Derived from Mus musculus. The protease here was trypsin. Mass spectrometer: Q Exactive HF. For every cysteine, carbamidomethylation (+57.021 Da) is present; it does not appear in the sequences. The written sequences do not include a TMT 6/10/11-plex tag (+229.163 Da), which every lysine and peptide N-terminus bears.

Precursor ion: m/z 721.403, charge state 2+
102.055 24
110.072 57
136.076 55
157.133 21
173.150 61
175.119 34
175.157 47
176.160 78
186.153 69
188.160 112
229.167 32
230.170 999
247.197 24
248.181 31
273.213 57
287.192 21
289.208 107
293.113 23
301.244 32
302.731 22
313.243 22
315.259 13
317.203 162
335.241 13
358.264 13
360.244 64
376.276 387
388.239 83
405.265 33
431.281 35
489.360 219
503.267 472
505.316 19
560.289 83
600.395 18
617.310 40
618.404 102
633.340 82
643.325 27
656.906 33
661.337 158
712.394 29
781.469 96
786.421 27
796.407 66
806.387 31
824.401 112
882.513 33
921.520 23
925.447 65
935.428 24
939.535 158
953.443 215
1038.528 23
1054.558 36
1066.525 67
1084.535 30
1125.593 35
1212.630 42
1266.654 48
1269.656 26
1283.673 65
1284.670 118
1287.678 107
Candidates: {"SADGTYELK": "99%"}
Monoisotopic mass: 1440.7866 Da
Backbone bonds with an ion: 8 of 8
Protein: Titin (Ttn, A2ASS6)
Location: 34558-34566
Species: Mus musculus
Order taken from the database: none
Peaks accounted for: 230.170 (intact tag); 503.267 (b3); 376.276 (y1); 489.360 (y2); 953.443 (b7); 317.203 (b1); 661.337 (b5); 939.535 (y6); 824.401 (b6); 289.208 (a1); 618.404 (y3); 781.469 (y4); 560.289 (b4); 388.239 (b2); 633.340 (a5); 1066.525 (b8); 796.407 (a6); 925.447 (a7); 360.244 (a2); 136.076 (imm. Y); 1054.558 (y7); 1125.593 (y8); 882.513 (y5); 806.387 (b6-H2O); 712.394 (precursor-H2O^2); 643.325 (b5-H2O); 935.428 (b7-H2O); 102.055 (imm. E); 1038.528 (a8); 293.113 (int(YE)); 921.520 (y6-H2O); 600.395 (y3-H2O); 358.264 (y1-H2O)